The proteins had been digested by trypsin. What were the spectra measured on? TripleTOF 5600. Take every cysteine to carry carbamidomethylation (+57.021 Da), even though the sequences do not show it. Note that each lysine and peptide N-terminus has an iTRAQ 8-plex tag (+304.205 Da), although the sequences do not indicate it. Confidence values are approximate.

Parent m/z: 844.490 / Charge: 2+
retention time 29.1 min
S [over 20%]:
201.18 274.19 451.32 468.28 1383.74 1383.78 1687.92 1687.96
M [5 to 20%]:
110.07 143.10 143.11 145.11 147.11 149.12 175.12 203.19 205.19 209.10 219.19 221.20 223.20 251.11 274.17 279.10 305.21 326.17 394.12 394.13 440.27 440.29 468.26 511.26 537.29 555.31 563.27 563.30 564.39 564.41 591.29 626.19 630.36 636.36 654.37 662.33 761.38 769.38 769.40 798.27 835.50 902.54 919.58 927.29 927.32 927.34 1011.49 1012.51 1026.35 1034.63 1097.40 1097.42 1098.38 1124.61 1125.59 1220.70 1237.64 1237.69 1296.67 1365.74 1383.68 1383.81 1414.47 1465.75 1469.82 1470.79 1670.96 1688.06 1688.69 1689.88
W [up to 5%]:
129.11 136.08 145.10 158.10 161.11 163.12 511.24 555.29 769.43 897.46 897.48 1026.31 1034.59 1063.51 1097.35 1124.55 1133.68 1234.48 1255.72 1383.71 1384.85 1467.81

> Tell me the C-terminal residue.
Lysine (K)

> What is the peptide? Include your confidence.
* YSVDQNLLK (99%)

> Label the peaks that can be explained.
451.32 is y1, 468.28 is b1, 769.40 is b4, 1220.70 is y8, 919.58 is y5, 1237.69 is b8, 555.31 is b2, 537.29 is b2-H2O, 1011.49 is b6, 564.41 is y2, 636.36 is b3-H2O, 654.37 is b3, 835.50 is precursor-H2O++, 1034.63 is y6, 440.27 is a1, 1124.61 is b7, 897.46 is b5, 1133.68 is y7, 136.08 is imm. Y

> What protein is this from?
Thimet oligopeptidase (THOP1, A0ABI7YAK7), residues 348 to 356.